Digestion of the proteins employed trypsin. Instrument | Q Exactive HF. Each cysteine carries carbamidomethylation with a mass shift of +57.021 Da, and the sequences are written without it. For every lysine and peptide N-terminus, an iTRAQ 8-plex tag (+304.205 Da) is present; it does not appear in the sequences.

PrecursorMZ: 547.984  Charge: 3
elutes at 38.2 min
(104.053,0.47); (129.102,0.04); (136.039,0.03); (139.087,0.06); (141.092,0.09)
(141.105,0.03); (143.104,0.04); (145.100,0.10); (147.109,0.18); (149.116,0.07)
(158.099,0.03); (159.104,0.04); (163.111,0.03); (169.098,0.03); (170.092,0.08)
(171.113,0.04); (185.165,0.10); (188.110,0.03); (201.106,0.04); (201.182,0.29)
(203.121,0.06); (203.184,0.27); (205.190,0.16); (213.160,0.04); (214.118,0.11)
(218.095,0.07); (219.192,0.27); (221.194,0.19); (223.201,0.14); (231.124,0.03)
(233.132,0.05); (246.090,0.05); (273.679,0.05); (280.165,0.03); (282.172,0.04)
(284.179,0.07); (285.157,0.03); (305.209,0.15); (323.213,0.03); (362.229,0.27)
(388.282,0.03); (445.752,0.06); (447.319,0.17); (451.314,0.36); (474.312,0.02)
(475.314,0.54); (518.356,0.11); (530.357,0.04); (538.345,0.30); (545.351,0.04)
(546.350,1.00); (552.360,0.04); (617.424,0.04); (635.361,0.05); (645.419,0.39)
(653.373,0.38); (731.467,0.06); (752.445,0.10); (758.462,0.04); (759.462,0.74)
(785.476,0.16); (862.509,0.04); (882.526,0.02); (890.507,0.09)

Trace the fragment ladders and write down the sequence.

Neutral precursor mass: 1640.930 Da, from m/z 547.984 at charge 3+.

Reading from the C-terminal end, the y series starts at water plus a proton (19.018):
y1 451.314: +432.296 = K(+304.21)
y2 538.345: +87.031 = S
y3 653.373: +115.028 = D
y4 752.445: +99.072 = V
Whole peptide (MH+) minus the last y ion: 889.49 = a stretch that the mass alone does not identify

We read the b series from the N-terminus, starting from a proton (1.007):
b1 362.229: +361.222 = G with the terminal +304.21
b2 475.314: +113.085 = L/I
b3 546.350: +71.036 = A
b4 645.419: +99.069 = V
b5 759.462: +114.043 = N
b6 890.507: +131.045 = M

The matching peptide is GLAVNMVDSK; 1640.938 Da is its calculated mass. Note that the steps do not separate L from I.

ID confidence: confident
Peak labels:
| m/z | ion |
|---|---|
| 546.350 | b3 |
| 759.462 | b5 |
| 475.314 | b2 |
| 104.053 | immonium M |
| 645.419 | b4 |
| 653.373 | y3 |
| 451.314 | y1 |
| 538.345 | y2 |
| 362.229 | b1 |
| 447.319 | a2 |
| 305.209 | whole tag |
| 518.356 | a3 |
| 214.118 | internal-VN |
| 752.445 | y4 |
| 890.507 | b6 |
| 218.095 | internal-NM-CO |
| 731.467 | a5 |
| 635.361 | y3-H2O |
| 246.090 | internal-NM |
| 617.424 | a4 |
| 862.509 | a6 |
| 171.113 | internal-AV |